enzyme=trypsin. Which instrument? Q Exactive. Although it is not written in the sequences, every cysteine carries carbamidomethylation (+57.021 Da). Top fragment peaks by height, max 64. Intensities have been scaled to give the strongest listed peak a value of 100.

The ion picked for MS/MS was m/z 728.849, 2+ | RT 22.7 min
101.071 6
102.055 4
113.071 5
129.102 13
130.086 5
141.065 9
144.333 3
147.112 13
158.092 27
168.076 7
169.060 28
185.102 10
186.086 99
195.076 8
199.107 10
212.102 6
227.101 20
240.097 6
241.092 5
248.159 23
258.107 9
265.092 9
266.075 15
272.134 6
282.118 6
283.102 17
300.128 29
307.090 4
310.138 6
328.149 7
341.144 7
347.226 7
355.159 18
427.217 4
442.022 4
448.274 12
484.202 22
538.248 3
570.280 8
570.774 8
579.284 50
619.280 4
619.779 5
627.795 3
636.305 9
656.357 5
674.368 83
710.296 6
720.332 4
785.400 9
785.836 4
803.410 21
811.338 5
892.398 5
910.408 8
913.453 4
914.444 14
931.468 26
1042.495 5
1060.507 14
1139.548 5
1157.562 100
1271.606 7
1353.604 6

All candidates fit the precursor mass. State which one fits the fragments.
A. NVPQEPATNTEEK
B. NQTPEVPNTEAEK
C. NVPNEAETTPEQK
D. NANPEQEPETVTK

D, namely NANPEQEPETVTK.

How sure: confident
Fragment matches: imm(Q) (101.071), imm(E) (102.055), y1-H2O (129.102), y1-NH3 (130.086), y1 (147.112), a2 (158.092), b2-H2O (168.076), b2-NH3 (169.060), b2 (186.086), internal PE-CO (199.107), internal NP (212.102), internal PE (227.101), internal EQ-H2O (240.097), y2 (248.159), internal EQ (258.107), a3 (272.134), b3-H2O (282.118), b3-NH3 (283.102), b3 (300.128), internal PET-H2O (310.138), internal PET (328.149), internal NPE (341.144), y3 (347.226), internal PEQ (355.159), internal PETV (427.217), y4 (448.274), internal PEQE (484.202), y10-H2O++ (570.280), y10-NH3++ (570.774), y10++ (579.284), y11-NH3++ (627.795), y11++ (636.305), y6-H2O (656.357), y6 (674.368), internal PEQEPE (710.296), p-NH3++ (720.332), y7-H2O (785.400), y7 (803.410), y8-H2O (913.453), y8-NH3 (914.444), y8 (931.468), y9-H2O (1042.495), y9 (1060.507), y10-H2O (1139.548), y10 (1157.562), y11 (1271.606)